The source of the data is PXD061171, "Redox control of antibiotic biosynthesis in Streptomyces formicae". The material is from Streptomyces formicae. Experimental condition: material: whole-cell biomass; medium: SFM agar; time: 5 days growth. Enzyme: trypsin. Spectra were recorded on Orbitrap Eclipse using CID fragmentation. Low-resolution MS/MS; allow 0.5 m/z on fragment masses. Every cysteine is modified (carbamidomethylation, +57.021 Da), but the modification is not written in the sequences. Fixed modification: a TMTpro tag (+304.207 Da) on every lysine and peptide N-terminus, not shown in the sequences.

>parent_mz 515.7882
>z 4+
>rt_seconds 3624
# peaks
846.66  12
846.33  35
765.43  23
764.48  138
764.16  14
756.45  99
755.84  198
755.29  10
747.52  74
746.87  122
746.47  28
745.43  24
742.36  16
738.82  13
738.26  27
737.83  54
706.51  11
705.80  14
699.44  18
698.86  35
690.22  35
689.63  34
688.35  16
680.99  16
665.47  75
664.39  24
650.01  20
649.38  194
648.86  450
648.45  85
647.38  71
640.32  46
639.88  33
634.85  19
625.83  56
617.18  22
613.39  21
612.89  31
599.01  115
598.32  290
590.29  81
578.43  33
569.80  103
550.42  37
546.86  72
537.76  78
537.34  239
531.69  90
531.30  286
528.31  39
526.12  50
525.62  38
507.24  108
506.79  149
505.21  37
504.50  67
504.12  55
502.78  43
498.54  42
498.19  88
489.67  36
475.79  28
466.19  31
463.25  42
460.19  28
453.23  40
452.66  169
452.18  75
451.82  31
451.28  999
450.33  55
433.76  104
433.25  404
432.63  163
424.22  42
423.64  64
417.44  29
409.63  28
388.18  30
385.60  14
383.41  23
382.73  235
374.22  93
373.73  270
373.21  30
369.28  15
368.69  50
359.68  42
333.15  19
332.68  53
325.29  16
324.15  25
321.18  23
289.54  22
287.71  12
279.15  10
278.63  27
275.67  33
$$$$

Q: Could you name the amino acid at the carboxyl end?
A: Residue: lysine (K).

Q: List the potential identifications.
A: LCSVTGSTSAQNVK
Chance of being right: 0.99
Runners-up: none

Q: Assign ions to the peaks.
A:
| m/z | ion |
|---|---|
| 433.25 | y1-H2O or b5++ |
| 451.28 | y1 |
| 569.80 | y8++ |
| 578.43 | b2 |
| 598.32 | y9++ |
| 648.86 | y10++ |
| 664.39 | y3 |
| 665.47 | b3 |
| 746.87 | b12-H2O++ |
| 755.84 | b12++ |
| 764.48 | b4 |
| 765.43 | b4 isotope |

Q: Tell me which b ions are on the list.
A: b2, b3, b4 and b12.

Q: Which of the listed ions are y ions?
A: y1, y3, y8, y9 and y10.

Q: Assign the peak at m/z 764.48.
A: m/z 764.48 corresponds to b4, i.e. the first 4 residues (LCSV), charge 1+.